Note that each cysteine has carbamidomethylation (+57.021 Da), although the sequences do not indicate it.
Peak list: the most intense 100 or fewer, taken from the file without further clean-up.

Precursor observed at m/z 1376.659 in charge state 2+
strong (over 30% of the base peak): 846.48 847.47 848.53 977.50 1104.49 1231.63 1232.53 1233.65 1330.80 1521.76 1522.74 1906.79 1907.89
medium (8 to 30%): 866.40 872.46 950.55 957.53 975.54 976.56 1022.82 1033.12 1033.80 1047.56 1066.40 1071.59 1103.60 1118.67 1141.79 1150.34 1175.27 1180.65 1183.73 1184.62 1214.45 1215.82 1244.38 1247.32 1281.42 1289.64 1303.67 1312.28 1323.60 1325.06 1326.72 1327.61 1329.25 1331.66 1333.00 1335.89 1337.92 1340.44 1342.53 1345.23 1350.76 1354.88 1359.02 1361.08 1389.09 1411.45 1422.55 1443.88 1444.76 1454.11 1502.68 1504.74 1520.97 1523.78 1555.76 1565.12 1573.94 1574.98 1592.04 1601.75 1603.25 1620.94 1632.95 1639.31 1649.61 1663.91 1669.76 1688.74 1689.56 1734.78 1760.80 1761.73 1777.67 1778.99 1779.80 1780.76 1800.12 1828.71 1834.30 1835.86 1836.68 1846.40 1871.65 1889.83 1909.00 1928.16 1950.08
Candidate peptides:
1) SAQVTQSTDFDELVQQEPWLSSTR, 0.90
Intensity explained: 24%; Backbone bonds with an ion: 8 of 23; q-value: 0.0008; Source protein: ATP citrate synthase (KP509_10G055000, A0A8T2U1L2); Protein positions: 31-54; Species: Ceratopteris richardii; Precursor neutral mass: 2751.303 Da; Order not shown by the fragments: S1-T8, D9-D11, P18-R24
Fragment matches: 846.48 is y7; 975.54 is y8; 1103.60 is y9; 1231.63 is y10; 1330.80 is y11; 1443.88 is y12; 1950.08 is y16; 1180.65 is b11; 1422.55 is b13; 1521.76 is b14; 1906.79 is b17; 957.53 is y8-H2O; 1047.56 is b10-H2O; 1504.74 is b14-NH3; 1760.80 is b16-NH3; 1889.83 is b17-NH3; 1331.66 is y11 isotope; 1522.74 is b14 isotope; 1761.73 is b16-NH3 isotope

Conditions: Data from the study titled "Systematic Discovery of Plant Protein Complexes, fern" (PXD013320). This sample is of Ceratopteris richardii origin. Sample conditions: run type: fraction series; material: frond extract; extract: native extract, size exclusion chromatography. Digestion was done with trypsin. The peptides were measured on Orbitrap Fusion. Fragments were measured at unit resolution, so match them within 0.5 m/z.